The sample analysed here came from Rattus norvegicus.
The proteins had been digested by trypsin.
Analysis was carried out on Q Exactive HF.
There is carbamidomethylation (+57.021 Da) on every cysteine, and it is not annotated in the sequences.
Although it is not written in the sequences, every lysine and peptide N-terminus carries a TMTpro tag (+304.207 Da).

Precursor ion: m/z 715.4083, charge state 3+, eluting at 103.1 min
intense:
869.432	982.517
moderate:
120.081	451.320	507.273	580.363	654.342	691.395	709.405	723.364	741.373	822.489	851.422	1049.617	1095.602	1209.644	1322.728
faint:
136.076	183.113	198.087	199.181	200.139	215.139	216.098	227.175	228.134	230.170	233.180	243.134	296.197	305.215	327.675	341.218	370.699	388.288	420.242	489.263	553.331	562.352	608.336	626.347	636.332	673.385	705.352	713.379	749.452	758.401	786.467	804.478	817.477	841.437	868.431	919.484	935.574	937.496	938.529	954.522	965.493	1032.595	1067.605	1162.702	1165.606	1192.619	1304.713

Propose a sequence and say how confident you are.
  DSFSQLINLLEEK [very strong]

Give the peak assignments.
{"b5": 869.432, "b6": 982.517, "y3": 709.405, "y4": 822.489, "y2": 580.363, "y1": 451.320, "b5-H2O": 851.422, "b3": 654.342, "b4-H2O": 723.364, "b9": 1322.728, "b4": 741.373, "b7": 1095.602, "b2": 507.273, "immonium F": 120.081, "b8": 1209.644, "y6": 1049.617, "y3-H2O": 691.395, "int. IN": 228.134, "int. LIN": 341.218, "a3": 626.347, "a5": 841.437, "a6": 954.522, "int. IN-CO": 200.139, "y5": 935.574, "int. SQ": 216.098, "b1": 420.242, "b6-NH3": 965.493, "y2-H2O": 562.352, "int. LI-CO": 199.181, "b3-H2O": 636.332, "tag ion": 305.215, "int. LI": 227.175, "int. SQ-H2O": 198.087, "a4": 713.379, "int. LE": 243.134, "b2-H2O": 489.263, "y4-H2O": 804.478, "y6-NH3": 1032.595, "b8-NH3": 1192.619, "int. LE-CO": 215.139, "y7": 1162.702, "b9-H2O": 1304.713, "a7": 1067.605}

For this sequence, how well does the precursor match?
theoretical_mz=715.4080; error=+0.4 ppm.

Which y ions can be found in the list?
y1, y2, y3, y4, y5, y6 and y7.

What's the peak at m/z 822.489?
At m/z 822.489 the ion is y4, which denotes the last 4 residues (LEEK), charge 1+.

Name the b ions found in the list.
b1, b2, b3, b4, b5, b6, b7, b8 and b9.